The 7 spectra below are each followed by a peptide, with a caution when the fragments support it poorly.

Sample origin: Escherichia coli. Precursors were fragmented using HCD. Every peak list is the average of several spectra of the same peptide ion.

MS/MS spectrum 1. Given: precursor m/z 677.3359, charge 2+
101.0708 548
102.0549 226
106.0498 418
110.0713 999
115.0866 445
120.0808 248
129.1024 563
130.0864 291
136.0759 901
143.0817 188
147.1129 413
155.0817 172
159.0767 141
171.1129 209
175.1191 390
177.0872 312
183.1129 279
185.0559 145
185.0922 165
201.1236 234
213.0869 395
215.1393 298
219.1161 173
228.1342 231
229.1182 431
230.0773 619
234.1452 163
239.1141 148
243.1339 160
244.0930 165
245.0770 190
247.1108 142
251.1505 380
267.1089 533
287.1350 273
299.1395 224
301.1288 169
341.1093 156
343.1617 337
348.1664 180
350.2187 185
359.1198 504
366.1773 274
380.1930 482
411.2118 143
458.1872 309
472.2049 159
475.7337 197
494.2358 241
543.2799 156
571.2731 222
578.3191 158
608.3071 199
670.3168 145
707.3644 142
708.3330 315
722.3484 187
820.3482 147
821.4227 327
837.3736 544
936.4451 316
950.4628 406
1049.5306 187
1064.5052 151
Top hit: LN[Deamidated]NEVLHEVQAS
Confidence in the match: high
Other possibilities: LNN[Deamidated]EVLHEVQAS - very low
Same sequence; the site is what is uncertain.
Share of listed intensity explained: 44%; Source protein: Inner membrane protein YjcH (yjcH, P0AF54); Residues: 93-104; Order not fixed by the main ion series: L1-N2
Assignments (top candidate):
immonium Q: 101.07
immonium E: 102.05
y(1): 106.05
immonium H: 110.07
y(2)-H2O: 159.08
y(2): 177.09
a(2): 201.12
b(2): 229.12
y(3)-H2O: 287.14
int N[Deamidated]NE-H2O: 341.11
b(3): 343.16
int HEV-H2O: 348.17
int VLH: 350.22
int N[Deamidated]NE: 359.12
int HEV: 366.18
int LHE: 380.19
b(7)++: 411.21
int N[Deamidated]NEV: 458.19
b(4): 472.20
b(8)++: 475.73
int HEVQ: 494.24
a(5): 543.28
b(5): 571.27
y(6): 670.32
b(7): 821.42
b(8): 950.46
b(9): 1049.53

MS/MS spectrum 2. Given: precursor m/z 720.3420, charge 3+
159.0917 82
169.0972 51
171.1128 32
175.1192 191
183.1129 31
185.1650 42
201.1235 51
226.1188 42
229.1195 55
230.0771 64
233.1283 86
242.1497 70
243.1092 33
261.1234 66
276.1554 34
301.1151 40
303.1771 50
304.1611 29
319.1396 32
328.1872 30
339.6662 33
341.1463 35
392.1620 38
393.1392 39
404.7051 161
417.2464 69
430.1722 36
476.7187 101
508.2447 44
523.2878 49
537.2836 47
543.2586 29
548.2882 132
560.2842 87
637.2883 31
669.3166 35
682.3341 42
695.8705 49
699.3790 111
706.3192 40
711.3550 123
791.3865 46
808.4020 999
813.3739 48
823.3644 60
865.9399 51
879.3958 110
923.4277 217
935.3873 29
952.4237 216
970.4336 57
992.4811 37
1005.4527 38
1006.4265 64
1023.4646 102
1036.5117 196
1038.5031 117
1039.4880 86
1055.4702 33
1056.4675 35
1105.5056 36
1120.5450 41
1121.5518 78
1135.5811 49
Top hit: LQGNFYN[Deamidated]DAVIDPYMLER
Confidence in the match: high
Other possibilities: LQGN[Deamidated]FYNDAVIDPYMLER - very low
Same sequence; the site is what is uncertain.
Share of listed intensity explained: 57%; Source protein: Ferrichrome outer membrane transporter/phage receptor (fhuA, P06971); Residues: 144-161; Order not fixed by the main ion series: G3-F5, Y6-A9
Assignments (top candidate):
int AV: 171.11
y(1): 175.12
int ID-CO: 201.12
int ID: 229.12
int PY-CO: 233.13
b(2): 242.15
int PY: 261.12
y(2): 304.16
int GNF: 319.14
int VID: 328.19
int PYM: 392.16
y(6)++: 404.71
y(3): 417.25
b(5)-NH3: 543.26
y(4): 548.29
b(5): 560.28
b(6)-NH3: 706.32
y(5): 711.36
y(6): 808.40
y(7): 923.43
b(8)-H2O: 935.39
b(9)-H2O: 1006.43
y(17)++: 1023.46
y(8): 1036.51
y(9): 1135.58

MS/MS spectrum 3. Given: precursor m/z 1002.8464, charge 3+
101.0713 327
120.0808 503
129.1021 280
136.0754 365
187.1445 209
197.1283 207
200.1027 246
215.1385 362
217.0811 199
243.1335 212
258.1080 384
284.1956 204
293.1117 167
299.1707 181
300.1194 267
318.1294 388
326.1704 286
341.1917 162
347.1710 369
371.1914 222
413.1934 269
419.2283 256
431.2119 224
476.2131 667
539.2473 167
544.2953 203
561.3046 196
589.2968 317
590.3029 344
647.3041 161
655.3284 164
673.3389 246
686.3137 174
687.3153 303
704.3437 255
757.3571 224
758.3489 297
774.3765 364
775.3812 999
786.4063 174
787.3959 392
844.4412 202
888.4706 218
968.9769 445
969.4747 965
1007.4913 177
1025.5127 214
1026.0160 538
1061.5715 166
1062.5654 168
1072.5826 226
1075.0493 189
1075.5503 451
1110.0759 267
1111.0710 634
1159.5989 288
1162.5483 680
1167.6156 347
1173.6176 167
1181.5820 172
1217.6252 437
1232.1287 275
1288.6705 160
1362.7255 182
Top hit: LTFGILYNYTEN[Deamidated]FVLPLSHDEVVHGK
Confidence in the match: very low
Other possibilities: LTFGILYN[Deamidated]YTENFVLPLSHDEVVHGK - very low
Same sequence; the site is what is uncertain.
Assignments (top candidate):
immonium F: 120.08
y(1)-H2O: 129.10
immonium Y: 136.08
a(2): 187.14
b(2)-H2O: 197.13
b(2): 215.14
y(3): 341.19
b(4): 419.23
y(9): 1007.49
y(20)++: 1181.58
y(11): 1217.63

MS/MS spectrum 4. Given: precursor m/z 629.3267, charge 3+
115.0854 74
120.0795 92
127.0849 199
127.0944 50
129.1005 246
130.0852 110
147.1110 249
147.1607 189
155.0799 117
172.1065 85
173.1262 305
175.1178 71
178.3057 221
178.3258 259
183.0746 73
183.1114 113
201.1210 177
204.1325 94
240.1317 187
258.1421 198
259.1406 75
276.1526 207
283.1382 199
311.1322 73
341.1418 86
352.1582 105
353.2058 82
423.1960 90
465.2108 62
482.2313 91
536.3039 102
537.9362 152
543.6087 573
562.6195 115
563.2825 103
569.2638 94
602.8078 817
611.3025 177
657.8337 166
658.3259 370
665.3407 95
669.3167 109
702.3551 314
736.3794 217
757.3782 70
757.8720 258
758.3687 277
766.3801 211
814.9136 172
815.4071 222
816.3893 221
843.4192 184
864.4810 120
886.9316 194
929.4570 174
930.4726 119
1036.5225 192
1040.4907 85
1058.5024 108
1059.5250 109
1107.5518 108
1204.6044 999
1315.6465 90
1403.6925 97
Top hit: LSGPQAQPAGDKAEFIEK
Confidence in the match: very high
Share of listed intensity explained: 75%; Source protein: 6-phosphogluconate dehydrogenase, decarboxylating (gnd, P00350); Residues: 303-320; Order not fixed by the main ion series: A6-Q7, G10-D11, F15-I16
Assignments:
immonium F: 120.08
int GP-CO: 127.08
y(1)-H2O: 129.10
y(1)-NH3: 130.09
y(1): 147.11
int GP: 155.08
a(2): 173.13
b(2)-H2O: 183.11
b(2): 201.12
b(3)-H2O: 240.13
b(3): 258.14
b(3) iso1: 259.14
y(2): 276.15
int GPQ: 283.14
int PAGD: 341.14
y(4): 536.30
y(15)+++: 543.61
y(16)+++: 562.62
y(11)++: 602.81
b(13)++: 611.30
y(12)-H2O++: 657.83
y(12)-NH3++: 658.33
y(5): 665.34
y(13)++: 702.36
y(6): 736.38
y(14)-H2O++: 757.38
y(14)-NH3++: 757.87
y(14)-NH3++ iso1: 758.37
y(14)++: 766.38
y(15)++: 814.91
y(15)++ iso1: 815.41
y(16)++: 843.42
y(7): 864.48
y(17)++: 886.93
y(9): 1036.52
y(10): 1107.55
y(11): 1204.60
y(12)-NH3: 1315.65
y(13): 1403.69

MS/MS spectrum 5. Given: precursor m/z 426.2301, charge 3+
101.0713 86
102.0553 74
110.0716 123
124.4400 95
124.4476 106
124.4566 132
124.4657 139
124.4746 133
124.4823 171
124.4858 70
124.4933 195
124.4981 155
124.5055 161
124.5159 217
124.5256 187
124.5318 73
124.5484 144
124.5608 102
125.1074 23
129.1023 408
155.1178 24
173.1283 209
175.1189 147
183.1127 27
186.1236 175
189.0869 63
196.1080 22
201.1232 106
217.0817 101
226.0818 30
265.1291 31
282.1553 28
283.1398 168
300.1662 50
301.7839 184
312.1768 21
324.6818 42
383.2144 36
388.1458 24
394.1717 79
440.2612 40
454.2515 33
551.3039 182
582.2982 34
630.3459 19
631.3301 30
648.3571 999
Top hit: LSENGKPPAAHR
Confidence in the match: very high
Share of listed intensity explained: 38%; Source protein: Multicopper oxidase CueO (cueO, P36649); Residues: 455-466; Order not fixed by the main ion series: E3-K6
Assignments:
immonium E: 102.06
immonium H: 110.07
a(2): 173.13
y(1): 175.12
b(2)-H2O: 183.11
b(2): 201.12
int NGK: 300.17
y(2): 312.18
y(6)++: 324.68
y(3): 383.21
int SENG: 388.15
y(4): 454.25
y(5): 551.30
y(11)++: 582.30
y(6)-NH3: 631.33
y(6): 648.36

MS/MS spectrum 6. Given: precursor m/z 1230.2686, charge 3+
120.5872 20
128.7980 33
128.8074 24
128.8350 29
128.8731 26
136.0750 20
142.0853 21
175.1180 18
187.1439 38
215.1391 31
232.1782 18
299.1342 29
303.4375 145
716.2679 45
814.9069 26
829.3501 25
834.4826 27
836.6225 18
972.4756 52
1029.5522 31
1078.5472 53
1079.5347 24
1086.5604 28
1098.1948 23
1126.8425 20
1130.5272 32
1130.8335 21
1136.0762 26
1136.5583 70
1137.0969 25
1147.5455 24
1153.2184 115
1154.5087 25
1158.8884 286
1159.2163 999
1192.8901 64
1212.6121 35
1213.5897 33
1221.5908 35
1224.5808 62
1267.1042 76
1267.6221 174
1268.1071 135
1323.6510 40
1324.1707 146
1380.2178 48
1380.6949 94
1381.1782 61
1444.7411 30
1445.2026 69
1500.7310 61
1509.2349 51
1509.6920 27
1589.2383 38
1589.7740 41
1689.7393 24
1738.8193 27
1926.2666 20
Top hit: LTPSNC[Carbamidomethyl]QELLFDDVLSVERAGEEHDIFANTLR
Confidence in the match: high
Share of listed intensity explained: 56%; Order not fixed by the main ion series: L1-T2, P3-Q7, F11-D12, V14-L15, S16-E18, R19-E23, H24-D25, I26-L31
Assignments:
y(1): 175.12
a(2): 187.14
b(2): 215.14
y(14)++: 814.91
y(7): 834.48
y(17)++: 972.48
y(19)++: 1078.55
y(9): 1086.56
y(20)++: 1136.08
y(30)+++: 1158.89
y(30)+++ iso1: 1159.22
precursor-NH3+++: 1224.58
y(22)++: 1267.10
y(22)++ iso1: 1267.62
y(22)++ iso2: 1268.11
y(23)++: 1323.65
y(24)++: 1380.22
y(25)++: 1444.74

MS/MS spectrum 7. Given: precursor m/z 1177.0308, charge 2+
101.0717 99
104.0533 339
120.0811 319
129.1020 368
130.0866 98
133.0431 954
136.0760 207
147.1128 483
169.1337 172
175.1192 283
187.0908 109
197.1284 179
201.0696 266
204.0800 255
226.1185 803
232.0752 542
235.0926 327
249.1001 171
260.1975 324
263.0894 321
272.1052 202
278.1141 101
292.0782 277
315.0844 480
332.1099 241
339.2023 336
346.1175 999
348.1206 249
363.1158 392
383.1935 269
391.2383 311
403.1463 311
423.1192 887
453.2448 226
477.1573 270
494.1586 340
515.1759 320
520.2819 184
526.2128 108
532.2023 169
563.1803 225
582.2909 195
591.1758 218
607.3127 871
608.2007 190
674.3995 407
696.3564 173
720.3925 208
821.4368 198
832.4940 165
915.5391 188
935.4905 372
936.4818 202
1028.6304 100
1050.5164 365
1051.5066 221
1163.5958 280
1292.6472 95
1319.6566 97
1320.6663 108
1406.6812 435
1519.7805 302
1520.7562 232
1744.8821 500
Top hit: MMC[Carbamidomethyl]AN[Deamidated]PQLNELDNTISEMLK
Confidence in the match: high
Share of listed intensity explained: 55%; Source protein: Heat shock protein HslJ (hslJ, P52644); Residues: 91-110; Order not fixed by the main ion series: P6-Q7
Assignments:
immonium Q: 101.07
immonium M: 104.05
y(1)-H2O: 129.10
y(1)-NH3: 130.09
immonium C(cam): 133.04
y(1): 147.11
a(2): 235.09
y(2): 260.20
b(2): 263.09
int PQL: 339.20
int SEM: 348.12
int MC[Carbamidomethyl]A: 363.12
y(3): 391.24
b(3): 423.12
int PQLN: 453.24
b(4): 494.16
y(4): 520.28
int PQLNE: 582.29
b(5)-H2O: 591.18
y(5): 607.31
y(6): 720.39
y(7): 821.44
y(8): 935.49
y(8) iso1: 936.48
y(9): 1050.52
y(9) iso1: 1051.51
y(10): 1163.60
y(11): 1292.65
y(12): 1406.68
y(13): 1519.78
y(15): 1744.88